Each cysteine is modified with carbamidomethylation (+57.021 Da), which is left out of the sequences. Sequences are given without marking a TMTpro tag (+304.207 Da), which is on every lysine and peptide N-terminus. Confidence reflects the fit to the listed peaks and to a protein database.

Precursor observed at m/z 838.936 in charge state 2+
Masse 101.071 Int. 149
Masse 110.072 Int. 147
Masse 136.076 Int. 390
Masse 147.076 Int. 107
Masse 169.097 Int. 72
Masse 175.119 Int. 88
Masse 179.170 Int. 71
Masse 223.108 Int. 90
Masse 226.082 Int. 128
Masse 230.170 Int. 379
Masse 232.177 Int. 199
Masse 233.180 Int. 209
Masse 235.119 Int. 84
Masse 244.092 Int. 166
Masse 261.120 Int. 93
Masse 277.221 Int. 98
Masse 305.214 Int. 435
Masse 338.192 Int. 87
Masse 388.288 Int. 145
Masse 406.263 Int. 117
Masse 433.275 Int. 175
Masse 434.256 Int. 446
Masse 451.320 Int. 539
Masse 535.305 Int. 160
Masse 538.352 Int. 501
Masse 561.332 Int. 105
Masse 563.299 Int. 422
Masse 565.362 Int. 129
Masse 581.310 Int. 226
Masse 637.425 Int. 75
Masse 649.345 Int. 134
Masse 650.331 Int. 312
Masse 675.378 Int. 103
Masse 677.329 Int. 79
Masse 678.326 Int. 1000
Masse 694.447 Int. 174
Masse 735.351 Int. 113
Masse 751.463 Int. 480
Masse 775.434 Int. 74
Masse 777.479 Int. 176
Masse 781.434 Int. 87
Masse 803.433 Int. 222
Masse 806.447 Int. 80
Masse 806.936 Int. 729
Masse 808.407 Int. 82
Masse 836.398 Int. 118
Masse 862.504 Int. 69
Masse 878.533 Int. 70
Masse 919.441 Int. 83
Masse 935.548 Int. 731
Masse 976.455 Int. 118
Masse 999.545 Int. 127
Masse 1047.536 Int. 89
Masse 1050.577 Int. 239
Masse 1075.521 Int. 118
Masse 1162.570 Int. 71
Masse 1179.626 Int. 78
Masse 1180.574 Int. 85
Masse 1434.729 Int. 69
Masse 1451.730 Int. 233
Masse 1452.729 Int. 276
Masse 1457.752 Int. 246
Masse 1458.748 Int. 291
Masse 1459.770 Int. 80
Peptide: EEN(+0.98)GTM(+15.99)GVSK
Match probability: 99%
Other candidates: none found
Mods: deamidation on N3 and oxidation on M6 | Monoisotopic mass: 1675.8584 Da | Explained intensity: 51% | Backbone bonds with an ion: 9 of 9 | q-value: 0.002 | Protein: THO complex subunit 2 (THOC2, Q8NI27) | Protein's organism: Homo sapiens | Precursor neutral mass: 1675.857 Da | Order taken from the database: none
Ions assigned:
Masse 101.071 Int. 149 <?>
Masse 110.072 Int. 147 <?>
Masse 136.076 Int. 390 <?>
Masse 147.076 Int. 107 <?>
Masse 169.097 Int. 72 <?>
Masse 175.119 Int. 88 <?>
Masse 179.170 Int. 71 <?>
Masse 223.108 Int. 90 <?>
Masse 226.082 Int. 128 <?>
Masse 230.170 Int. 379 <?>
Masse 232.177 Int. 199 <?>
Masse 233.180 Int. 209 <?>
Masse 235.119 Int. 84 <?>
Masse 244.092 Int. 166 <?>
Masse 261.120 Int. 93 <?>
Masse 277.221 Int. 98 <?>
Masse 305.214 Int. 435 <whole tag>
Masse 338.192 Int. 87 <?>
Masse 388.288 Int. 145 <?>
Masse 406.263 Int. 117 <a1>
Masse 433.275 Int. 175 <?>
Masse 434.256 Int. 446 <b1>
Masse 451.320 Int. 539 <y1>
Masse 535.305 Int. 160 <a2>
Masse 538.352 Int. 501 <y2>
Masse 561.332 Int. 105 <?>
Masse 563.299 Int. 422 <b2>
Masse 565.362 Int. 129 <?>
Masse 581.310 Int. 226 <?>
Masse 637.425 Int. 75 <y3>
Masse 649.345 Int. 134 <?>
Masse 650.331 Int. 312 <a3>
Masse 675.378 Int. 103 <?>
Masse 677.329 Int. 79 <?>
Masse 678.326 Int. 1000 <b3>
Masse 694.447 Int. 174 <y4>
Masse 735.351 Int. 113 <b4>
Masse 751.463 Int. 480 <?>
Masse 775.434 Int. 74 <?>
Masse 777.479 Int. 176 <y5-64>
Masse 781.434 Int. 87 <?>
Masse 803.433 Int. 222 <?>
Masse 806.447 Int. 80 <?>
Masse 806.936 Int. 729 <precursor-64(2+)>
Masse 808.407 Int. 82 <?>
Masse 836.398 Int. 118 <b5>
Masse 862.504 Int. 69 <?>
Masse 878.533 Int. 70 <?>
Masse 919.441 Int. 83 <?>
Masse 935.548 Int. 731 <y7-64>
Masse 976.455 Int. 118 <b7-64>
Masse 999.545 Int. 127 <y7>
Masse 1047.536 Int. 89 <?>
Masse 1050.577 Int. 239 <y8-64>
Masse 1075.521 Int. 118 <b8-64>
Masse 1162.570 Int. 71 <?>
Masse 1179.626 Int. 78 <?>
Masse 1180.574 Int. 85 <?>
Masse 1434.729 Int. 69 <?>
Masse 1451.730 Int. 233 <?>
Masse 1452.729 Int. 276 <?>
Masse 1457.752 Int. 246 <?>
Masse 1458.748 Int. 291 <?>
Masse 1459.770 Int. 80 <?>

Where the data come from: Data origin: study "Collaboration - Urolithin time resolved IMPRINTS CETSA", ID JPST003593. Taxonomy: Homo sapiens. Recorded for this sample: strain: HEK293; material: cells; fraction: 2. Protease for the digest: trypsin. Fragmentation by HCD; spectra measured on Q Exactive.